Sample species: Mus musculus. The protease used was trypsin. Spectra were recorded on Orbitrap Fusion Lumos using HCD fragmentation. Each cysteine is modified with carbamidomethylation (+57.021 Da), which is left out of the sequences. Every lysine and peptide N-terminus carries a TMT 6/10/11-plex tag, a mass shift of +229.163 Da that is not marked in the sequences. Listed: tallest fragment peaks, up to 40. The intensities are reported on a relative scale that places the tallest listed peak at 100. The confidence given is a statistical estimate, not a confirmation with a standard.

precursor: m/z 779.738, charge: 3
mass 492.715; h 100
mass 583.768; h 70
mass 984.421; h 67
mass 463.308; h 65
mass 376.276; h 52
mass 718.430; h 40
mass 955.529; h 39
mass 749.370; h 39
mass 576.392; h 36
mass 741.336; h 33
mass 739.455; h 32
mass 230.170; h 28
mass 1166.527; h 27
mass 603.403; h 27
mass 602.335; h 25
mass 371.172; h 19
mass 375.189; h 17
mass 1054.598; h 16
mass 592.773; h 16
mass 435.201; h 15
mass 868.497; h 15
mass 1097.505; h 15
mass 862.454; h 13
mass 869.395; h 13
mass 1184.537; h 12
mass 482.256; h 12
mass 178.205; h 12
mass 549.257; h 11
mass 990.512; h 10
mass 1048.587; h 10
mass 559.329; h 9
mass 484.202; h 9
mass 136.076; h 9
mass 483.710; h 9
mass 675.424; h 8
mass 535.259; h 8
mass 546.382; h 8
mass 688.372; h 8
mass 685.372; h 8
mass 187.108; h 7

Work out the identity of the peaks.
y1 = 376.276, y2 = 463.308, y3 = 576.392, y4 = 739.455, y5 = 868.497, y6 = 955.529, y7 = 1054.598, b2 = 482.256, b5 = 741.336, b5^2 = 371.172, b6 = 869.395, b6^2 = 435.201, b7 = 984.421, b7^2 = 492.715, b8 = 1097.505, b8^2 = 549.257, b9 = 1184.537, b9^2 = 592.773, b7-18^2 = 483.710, b7-17^2 = 484.202, b9-18 = 1166.527, b9-18^2 = 583.768, internal-SV = 187.108, immonium Y = 136.076, cleaved tag = 230.170

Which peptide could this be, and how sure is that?
HDSGDQDISVVSEYISK
How sure: 99%